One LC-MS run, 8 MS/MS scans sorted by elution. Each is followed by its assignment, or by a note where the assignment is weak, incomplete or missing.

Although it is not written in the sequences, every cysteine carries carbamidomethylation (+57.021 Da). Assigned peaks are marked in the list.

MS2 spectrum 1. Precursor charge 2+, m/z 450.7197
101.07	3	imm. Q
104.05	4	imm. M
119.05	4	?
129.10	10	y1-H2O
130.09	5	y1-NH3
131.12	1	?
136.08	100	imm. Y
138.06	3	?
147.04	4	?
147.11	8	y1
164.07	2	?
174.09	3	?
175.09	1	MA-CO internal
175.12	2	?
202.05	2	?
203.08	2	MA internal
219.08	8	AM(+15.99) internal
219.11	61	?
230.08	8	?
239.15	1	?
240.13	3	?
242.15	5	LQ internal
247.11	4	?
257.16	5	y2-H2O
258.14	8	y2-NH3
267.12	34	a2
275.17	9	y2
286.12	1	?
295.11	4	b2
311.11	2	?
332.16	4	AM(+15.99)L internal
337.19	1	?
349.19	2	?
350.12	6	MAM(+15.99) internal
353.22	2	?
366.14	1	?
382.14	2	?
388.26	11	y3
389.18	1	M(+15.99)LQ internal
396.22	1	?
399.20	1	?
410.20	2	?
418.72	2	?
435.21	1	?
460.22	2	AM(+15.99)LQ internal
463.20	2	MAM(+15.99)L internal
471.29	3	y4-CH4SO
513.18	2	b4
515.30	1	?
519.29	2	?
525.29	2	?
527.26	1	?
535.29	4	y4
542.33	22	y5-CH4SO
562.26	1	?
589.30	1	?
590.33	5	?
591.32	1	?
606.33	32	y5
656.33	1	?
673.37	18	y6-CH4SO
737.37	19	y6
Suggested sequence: YMAM(+15.99)LQK
Conf.: 0.95

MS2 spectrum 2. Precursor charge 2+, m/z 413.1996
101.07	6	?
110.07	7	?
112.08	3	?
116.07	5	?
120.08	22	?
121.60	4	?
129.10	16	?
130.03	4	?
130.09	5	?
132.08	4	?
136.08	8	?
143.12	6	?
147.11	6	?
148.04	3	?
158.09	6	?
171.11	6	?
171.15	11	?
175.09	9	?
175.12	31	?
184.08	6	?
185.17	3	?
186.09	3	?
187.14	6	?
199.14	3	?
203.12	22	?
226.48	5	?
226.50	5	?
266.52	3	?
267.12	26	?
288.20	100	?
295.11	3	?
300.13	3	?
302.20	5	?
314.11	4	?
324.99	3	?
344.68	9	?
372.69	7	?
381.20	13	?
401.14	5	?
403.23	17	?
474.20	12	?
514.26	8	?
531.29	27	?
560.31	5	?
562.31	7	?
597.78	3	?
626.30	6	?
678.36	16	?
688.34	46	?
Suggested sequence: unknown

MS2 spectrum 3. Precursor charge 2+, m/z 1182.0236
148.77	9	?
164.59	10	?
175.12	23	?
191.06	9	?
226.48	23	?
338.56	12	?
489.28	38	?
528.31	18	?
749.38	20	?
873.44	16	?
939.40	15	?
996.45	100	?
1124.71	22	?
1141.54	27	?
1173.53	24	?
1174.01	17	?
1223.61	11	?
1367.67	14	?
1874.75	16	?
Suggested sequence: unassigned

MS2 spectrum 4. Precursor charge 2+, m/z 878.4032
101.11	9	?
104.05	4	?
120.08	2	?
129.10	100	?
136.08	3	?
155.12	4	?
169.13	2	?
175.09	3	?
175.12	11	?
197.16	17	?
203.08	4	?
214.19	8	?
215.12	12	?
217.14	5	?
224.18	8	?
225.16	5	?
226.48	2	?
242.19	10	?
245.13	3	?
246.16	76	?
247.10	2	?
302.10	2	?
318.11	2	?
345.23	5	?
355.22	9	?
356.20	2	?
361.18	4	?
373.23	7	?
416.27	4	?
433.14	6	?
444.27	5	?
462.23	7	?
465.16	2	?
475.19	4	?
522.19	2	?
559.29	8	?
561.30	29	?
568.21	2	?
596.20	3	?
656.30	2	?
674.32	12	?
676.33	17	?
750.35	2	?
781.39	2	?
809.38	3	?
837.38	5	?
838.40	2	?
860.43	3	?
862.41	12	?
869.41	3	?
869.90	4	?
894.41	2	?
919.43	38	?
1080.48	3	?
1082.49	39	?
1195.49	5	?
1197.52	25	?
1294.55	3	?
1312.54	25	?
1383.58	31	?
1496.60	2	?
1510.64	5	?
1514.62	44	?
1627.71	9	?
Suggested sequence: no peptide assigned

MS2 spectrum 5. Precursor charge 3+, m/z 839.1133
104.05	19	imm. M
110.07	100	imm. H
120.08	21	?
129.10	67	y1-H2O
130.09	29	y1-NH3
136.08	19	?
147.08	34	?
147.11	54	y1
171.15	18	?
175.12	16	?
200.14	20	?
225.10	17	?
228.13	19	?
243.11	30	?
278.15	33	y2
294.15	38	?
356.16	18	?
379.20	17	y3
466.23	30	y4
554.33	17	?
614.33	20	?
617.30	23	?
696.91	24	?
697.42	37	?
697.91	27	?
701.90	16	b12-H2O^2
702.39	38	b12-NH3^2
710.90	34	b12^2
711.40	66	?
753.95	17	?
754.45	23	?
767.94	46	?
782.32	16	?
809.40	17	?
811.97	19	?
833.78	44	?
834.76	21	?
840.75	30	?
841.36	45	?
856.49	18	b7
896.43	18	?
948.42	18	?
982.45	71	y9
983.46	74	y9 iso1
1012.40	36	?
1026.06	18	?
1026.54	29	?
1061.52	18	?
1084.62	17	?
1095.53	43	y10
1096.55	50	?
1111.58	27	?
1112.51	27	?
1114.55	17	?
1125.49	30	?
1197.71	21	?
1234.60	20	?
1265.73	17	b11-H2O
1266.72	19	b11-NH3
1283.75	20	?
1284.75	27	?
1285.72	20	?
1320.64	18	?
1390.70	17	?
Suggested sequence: RLSKLEEINLSHLSSLNDSTMK
Conf.: 0.90

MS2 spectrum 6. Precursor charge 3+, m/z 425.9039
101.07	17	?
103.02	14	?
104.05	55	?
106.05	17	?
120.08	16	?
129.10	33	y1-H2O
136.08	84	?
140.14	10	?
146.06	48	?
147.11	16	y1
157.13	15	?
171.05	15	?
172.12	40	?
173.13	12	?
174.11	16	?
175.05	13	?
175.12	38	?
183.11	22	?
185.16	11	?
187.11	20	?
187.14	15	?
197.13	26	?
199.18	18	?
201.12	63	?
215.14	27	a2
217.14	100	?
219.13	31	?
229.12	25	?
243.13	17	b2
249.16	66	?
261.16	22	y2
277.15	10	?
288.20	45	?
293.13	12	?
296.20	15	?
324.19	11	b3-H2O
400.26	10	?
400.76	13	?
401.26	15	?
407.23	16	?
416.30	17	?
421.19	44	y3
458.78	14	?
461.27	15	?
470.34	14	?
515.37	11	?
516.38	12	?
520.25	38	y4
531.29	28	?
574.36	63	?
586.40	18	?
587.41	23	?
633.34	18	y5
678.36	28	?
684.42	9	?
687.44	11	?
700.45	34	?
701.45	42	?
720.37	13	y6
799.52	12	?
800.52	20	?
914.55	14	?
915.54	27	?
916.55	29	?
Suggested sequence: ELVTLSLVCNK
Conf.: 0.90
Another precursor seems to contribute: MILDVNAVLKR (3+), giving y1 175.12 | y3 416.30 | y4 515.37 | y5 586.40 | y6 700.45 | y8 914.55

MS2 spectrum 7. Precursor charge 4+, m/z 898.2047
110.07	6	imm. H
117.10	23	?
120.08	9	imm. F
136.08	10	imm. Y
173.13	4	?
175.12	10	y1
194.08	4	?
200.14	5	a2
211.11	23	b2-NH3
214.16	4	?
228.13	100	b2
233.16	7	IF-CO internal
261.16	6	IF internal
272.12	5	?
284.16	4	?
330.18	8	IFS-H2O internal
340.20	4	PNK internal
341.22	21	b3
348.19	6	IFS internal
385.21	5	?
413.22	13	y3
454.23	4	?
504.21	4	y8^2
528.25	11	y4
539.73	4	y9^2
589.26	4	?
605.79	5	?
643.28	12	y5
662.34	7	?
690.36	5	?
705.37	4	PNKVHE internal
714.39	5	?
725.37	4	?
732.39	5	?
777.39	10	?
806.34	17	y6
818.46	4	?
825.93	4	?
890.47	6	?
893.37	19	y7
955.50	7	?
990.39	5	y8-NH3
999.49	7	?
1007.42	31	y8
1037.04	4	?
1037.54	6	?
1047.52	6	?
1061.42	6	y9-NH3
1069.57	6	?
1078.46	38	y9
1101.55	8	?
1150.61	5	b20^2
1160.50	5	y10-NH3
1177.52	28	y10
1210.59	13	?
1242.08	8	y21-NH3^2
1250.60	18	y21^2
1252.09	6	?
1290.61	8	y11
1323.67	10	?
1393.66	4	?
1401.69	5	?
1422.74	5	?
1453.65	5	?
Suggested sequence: VQIFSLTSTIPNKVHELNDYIVANSYDDTHR
Conf.: 0.90

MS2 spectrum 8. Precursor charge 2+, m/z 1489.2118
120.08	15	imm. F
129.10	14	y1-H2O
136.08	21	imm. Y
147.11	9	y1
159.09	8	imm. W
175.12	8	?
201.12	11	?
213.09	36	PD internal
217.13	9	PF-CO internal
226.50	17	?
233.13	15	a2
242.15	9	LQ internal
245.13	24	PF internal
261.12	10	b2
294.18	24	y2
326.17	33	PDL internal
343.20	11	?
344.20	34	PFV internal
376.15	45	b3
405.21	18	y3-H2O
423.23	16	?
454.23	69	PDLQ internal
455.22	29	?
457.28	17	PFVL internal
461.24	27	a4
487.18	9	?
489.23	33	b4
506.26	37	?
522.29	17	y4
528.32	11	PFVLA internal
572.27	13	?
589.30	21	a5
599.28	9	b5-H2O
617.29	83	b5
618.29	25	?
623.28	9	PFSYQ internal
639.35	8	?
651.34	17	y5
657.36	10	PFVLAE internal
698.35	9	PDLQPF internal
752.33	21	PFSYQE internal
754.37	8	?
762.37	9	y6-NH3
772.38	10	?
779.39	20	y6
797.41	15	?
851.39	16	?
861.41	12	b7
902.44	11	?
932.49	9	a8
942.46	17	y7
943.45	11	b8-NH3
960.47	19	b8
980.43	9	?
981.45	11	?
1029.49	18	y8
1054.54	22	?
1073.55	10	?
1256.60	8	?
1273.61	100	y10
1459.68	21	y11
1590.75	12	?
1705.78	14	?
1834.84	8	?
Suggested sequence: YPDLQPFVLAENMWPFSYQEVEFK
Conf.: 0.99

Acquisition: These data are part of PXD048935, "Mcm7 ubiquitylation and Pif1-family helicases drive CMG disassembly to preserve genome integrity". The biological material was derived from Saccharomyces cerevisiae. IgG bead immunoprecipitation from S-phase yeast extracts; SDS-PAGE on 4-12% Bis-Tris gels; each lane cut into 40 slices, trypsin digested (GeLC40); LC-MS/MS on Orbitrap Exploris 480; Scaffold analysis. Experimental condition: strain: W303 background; material: cell extract immunoprecipitate; time: mid S-phase; extract: IgG immunoprecipitation, gel lane cut into 40 slices. Protease used: trypsin. Tandem mass spectra were obtained on Orbitrap Exploris 480.